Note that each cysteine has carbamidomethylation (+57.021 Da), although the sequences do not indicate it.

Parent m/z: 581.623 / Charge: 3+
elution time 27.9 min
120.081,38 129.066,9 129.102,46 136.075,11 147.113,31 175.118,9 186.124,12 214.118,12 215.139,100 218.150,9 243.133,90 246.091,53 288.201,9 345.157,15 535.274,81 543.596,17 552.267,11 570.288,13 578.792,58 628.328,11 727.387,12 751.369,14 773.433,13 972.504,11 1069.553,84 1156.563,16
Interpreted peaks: 147.11: y_1, 218.15: y_2, 727.39: y_6, 972.50: y_9, 1069.55: y_10, 535.27: y_10(2+), 1156.56: y_11, 578.79: y_11(2+), 628.33: y_12(2+), 243.13: b_2, 129.10: y_1-H2O, 570.29: y_11-NH3(2+), 215.14: a_2, 186.12: int. NV-CO, 214.12: int. NV, 246.09: int. MN, 345.16: int. MNV
Shortlist:
- LEMNVSPGSTHICVAK (0.99)
Molecular formula: C73H123N21O24S2 | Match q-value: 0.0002 | From protein: Nodal modulator 1 (NEZAVI_LOCUS14304, A0A9P0HQT9) | Observed mass: 1741.847 Da

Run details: Source species: Nezara viridula. Proteins were subjected to digestion with trypsin. Data were collected on Q Exactive Plus.